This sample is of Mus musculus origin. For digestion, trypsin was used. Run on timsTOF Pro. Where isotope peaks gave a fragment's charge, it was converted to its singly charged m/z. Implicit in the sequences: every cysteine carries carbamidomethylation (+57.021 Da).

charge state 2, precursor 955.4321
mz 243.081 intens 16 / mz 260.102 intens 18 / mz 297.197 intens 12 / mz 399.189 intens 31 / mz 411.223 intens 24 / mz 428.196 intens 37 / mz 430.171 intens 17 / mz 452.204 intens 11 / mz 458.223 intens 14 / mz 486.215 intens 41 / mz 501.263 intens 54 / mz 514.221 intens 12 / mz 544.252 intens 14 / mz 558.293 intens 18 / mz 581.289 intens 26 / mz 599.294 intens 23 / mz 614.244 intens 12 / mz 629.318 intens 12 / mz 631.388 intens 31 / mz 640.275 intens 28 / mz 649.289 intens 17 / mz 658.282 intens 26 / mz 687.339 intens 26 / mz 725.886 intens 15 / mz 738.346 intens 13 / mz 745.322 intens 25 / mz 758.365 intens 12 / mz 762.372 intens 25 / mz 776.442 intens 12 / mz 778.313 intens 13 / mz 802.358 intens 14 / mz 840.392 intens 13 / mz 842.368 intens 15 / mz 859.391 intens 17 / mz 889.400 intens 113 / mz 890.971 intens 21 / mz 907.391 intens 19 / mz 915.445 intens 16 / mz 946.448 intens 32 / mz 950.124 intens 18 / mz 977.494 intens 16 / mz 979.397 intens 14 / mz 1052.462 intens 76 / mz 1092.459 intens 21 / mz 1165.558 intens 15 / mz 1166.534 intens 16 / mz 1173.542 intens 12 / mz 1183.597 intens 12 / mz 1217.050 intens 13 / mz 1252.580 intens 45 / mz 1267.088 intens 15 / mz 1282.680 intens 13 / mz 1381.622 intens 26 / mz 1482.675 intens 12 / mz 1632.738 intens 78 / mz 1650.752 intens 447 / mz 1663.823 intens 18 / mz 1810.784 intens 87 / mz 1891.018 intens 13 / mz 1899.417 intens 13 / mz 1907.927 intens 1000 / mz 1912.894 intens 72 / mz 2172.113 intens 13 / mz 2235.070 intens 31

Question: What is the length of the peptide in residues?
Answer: 16 residues.

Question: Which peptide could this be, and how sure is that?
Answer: VCPATESIYSDEFYTK
ID confidence: high

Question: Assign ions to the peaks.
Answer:
- y14, 1650.75
- y7, 889.40
- y15, 1810.78
- y14-H2O, 1632.74
- y8, 1052.46
- y10, 1252.58
- b4, 428.20
- int PATE, 399.19
- b6-H2O, 640.28
- b6, 658.28
- y11, 1381.62
- y5, 687.34
- b7, 745.32
- y3, 411.22
- b2, 260.10
- y4, 558.29
- y9, 1165.56
- y6, 802.36
- b8-H2O, 840.39
- y12, 1482.68

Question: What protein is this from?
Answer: Ubiquitin-like modifier-activating enzyme 6 (Uba6, Q8C7R4), residues 545 to 560.

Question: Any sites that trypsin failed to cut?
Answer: The peptide contains none.